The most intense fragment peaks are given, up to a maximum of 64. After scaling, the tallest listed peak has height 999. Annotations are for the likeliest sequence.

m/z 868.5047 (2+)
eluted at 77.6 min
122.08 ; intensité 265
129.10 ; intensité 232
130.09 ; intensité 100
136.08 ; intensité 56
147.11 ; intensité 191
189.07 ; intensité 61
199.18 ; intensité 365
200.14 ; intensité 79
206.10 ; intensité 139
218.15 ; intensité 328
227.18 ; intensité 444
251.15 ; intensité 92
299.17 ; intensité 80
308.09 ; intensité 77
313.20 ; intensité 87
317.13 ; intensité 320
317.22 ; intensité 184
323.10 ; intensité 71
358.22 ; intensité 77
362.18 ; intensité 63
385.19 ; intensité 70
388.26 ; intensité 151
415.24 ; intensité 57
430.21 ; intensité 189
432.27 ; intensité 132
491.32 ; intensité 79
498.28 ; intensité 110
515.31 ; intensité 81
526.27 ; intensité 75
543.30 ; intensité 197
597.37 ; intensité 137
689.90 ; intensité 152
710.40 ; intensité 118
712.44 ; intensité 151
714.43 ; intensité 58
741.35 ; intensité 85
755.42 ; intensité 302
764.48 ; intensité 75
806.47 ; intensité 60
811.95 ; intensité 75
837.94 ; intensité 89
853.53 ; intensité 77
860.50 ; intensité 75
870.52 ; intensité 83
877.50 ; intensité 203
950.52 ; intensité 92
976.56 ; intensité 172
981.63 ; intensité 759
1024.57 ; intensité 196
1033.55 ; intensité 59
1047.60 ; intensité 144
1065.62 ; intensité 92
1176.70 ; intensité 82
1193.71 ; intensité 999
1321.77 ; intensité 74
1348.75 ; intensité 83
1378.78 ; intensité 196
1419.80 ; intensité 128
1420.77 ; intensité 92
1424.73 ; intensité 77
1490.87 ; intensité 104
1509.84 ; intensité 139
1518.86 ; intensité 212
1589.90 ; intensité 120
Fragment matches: 129.10 (y(1)-H2O), 130.09 (y(1)-NH3), 147.11 (y(1)), 189.07 (internal-MG), 199.18 (a(2)), 200.14 (y(2)-H2O), 218.15 (y(2)), 227.18 (b(2)), 299.17 (internal-QVA), 317.13 (internal-MGQ), 317.22 (y(3)), 358.22 (b(3)), 388.26 (y(4)), 415.24 (b(4)), 430.21 (internal-LMGQ), 491.32 (y(9)++), 515.31 (a(5)), 526.27 (b(5)-NH3), 543.30 (b(5)), 689.90 (y(13)++), 710.40 (b(13)++), 712.44 (y(7)), 755.42 (y(14)++), 811.95 (y(15)++), 981.63 (y(9)), 1024.57 (b(9)), 1176.70 (y(11)-NH3), 1193.71 (y(11)), 1321.77 (y(12)), 1348.75 (b(12)), 1378.78 (y(13)), 1419.80 (b(13)), 1490.87 (a(14)), 1509.84 (y(14)), 1518.86 (b(14)), 1589.90 (b(15))
Ranking:
1. LLMGQPDLRPQVAVAK, confident
Chemical formula: C77H134N22O21S
Precursor error: +7.7 ppm
Share of listed intensity explained: 72%
Precursor neutral mass: 1734.995 Da

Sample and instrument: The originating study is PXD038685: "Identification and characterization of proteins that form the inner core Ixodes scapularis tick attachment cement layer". The study covers Ixodes scapularis and Oryctolagus cuniculus. Experimental condition: extract: urea protein extract, trypsin digest. Digestion enzyme: trypsin. For these measurements the instrument was Q Exactive HF.